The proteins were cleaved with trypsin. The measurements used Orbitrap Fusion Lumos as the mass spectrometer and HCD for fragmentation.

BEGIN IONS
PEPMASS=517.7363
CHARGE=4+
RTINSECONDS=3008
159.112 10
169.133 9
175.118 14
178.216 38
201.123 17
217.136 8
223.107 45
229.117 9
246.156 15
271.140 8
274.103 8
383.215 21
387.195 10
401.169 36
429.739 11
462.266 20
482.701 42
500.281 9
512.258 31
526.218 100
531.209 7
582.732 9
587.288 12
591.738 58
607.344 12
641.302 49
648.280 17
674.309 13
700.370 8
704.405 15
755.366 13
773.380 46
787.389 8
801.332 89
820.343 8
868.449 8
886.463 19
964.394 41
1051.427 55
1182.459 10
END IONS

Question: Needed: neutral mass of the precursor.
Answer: 2066.916 Da [(m/z − 1.00728) × 4].

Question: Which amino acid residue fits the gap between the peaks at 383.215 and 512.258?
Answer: The interval measures 129.043 and matches glutamate (E), residue mass 129.043.

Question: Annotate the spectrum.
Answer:
159.112 → a2
175.118 → y1
201.123 → DL-CO internal
229.117 → DL internal
246.156 → y2
274.103 → SAD internal
383.215 → y3
387.195 → b7(2+)
401.169 → y6(2+)
482.701 → y7(2+)
500.281 → b4
512.258 → y4
526.218 → y8(2+)
582.732 → y9-H2O(2+)
591.738 → y9(2+)
641.302 → y5
648.280 → y10(2+)
755.366 → b7-H2O
773.380 → b7
801.332 → y6
820.343 → y14(2+)
868.449 → b8-H2O
886.463 → b8
964.394 → y7
1051.427 → y8
1182.459 → y9

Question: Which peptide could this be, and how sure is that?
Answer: VSK(gg)ASADLMSYC(cam)EEHAR - very strong, 99%